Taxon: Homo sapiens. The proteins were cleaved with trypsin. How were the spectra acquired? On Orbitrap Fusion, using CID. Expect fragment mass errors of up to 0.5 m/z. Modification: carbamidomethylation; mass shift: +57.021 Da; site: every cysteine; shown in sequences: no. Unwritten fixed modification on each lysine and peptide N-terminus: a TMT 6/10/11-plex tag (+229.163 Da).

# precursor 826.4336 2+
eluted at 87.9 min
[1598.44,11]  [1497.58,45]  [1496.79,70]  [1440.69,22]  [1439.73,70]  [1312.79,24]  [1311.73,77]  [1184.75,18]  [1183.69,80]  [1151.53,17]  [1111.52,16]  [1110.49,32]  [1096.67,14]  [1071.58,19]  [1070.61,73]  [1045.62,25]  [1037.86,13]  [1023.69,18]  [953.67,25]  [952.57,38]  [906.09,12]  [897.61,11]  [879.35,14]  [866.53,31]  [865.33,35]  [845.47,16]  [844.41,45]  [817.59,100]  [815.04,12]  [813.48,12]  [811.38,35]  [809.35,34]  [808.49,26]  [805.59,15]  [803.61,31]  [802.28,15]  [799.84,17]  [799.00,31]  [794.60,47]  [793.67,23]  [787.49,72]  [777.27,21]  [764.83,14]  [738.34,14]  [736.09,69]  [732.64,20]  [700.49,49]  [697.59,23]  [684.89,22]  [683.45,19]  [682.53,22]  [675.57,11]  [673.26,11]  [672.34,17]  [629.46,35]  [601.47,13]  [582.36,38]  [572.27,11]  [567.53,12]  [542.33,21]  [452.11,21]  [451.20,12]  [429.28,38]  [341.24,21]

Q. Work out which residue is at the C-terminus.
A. Histidine (H)

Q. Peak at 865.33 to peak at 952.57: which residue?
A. A difference of 87.24 is observed; it matches serine (S), residue mass 87.03.

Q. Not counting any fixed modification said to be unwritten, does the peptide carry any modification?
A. No, nothing to report.

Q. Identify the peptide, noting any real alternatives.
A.
  AGAISASGPELQGAGH, confident

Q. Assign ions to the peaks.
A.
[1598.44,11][unassigned]  [1497.58,45][unassigned]  [1496.79,70][b(15)]  [1440.69,22][b(14)+i]  [1439.73,70][b(14)]  [1312.79,24][b(12)+i]  [1311.73,77][b(12)]  [1184.75,18][b(11)+i]  [1183.69,80][b(11)]  [1151.53,17][unassigned]  [1111.52,16][y(12)+i]  [1110.49,32][y(12)]  [1096.67,14][unassigned]  [1071.58,19][b(10)+i]  [1070.61,73][b(10)]  [1045.62,25][unassigned]  [1037.86,13][unassigned]  [1023.69,18][unassigned]  [953.67,25][y(10)+i]  [952.57,38][y(10)]  [906.09,12][unassigned]  [897.61,11][unassigned]  [879.35,14][unassigned]  [866.53,31][unassigned]  [865.33,35][y(9)]  [845.47,16][b(8)+i]  [844.41,45][b(8)]  [817.59,100][precursor-H2O²⁺]  [815.04,12][unassigned]  [813.48,12][unassigned]  [811.38,35][unassigned]  [809.35,34][unassigned]  [808.49,26][y(8)]  [805.59,15][unassigned]  [803.61,31][unassigned]  [802.28,15][unassigned]  [799.84,17][unassigned]  [799.00,31][unassigned]  [794.60,47][unassigned]  [793.67,23][unassigned]  [787.49,72][b(7)]  [777.27,21][unassigned]  [764.83,14][unassigned]  [738.34,14][unassigned]  [736.09,69][unassigned]  [732.64,20][unassigned]  [700.49,49][b(6)]  [697.59,23][unassigned]  [684.89,22][unassigned]  [683.45,19][unassigned]  [682.53,22][b(6)-H2O]  [675.57,11][unassigned]  [673.26,11][unassigned]  [672.34,17][unassigned]  [629.46,35][b(5)]  [601.47,13][a(5)]  [582.36,38][y(6)]  [572.27,11][unassigned]  [567.53,12][unassigned]  [542.33,21][b(4)]  [452.11,21][unassigned]  [451.20,12][y(5)-H2O]  [429.28,38][b(3)]  [341.24,21][y(4)]

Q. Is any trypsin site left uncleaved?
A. It has none.

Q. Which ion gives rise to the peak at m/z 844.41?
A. The signal at m/z 844.41 corresponds to b(8), namely the first 8 residues (AGAISASG), charge 1+.

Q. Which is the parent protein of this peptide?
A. Neuroblast differentiation-associated protein AHNAK (AHNAK, Q09666), residues 226 to 241.

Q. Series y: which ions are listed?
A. y4, y6, y8, y9, y10 and y12.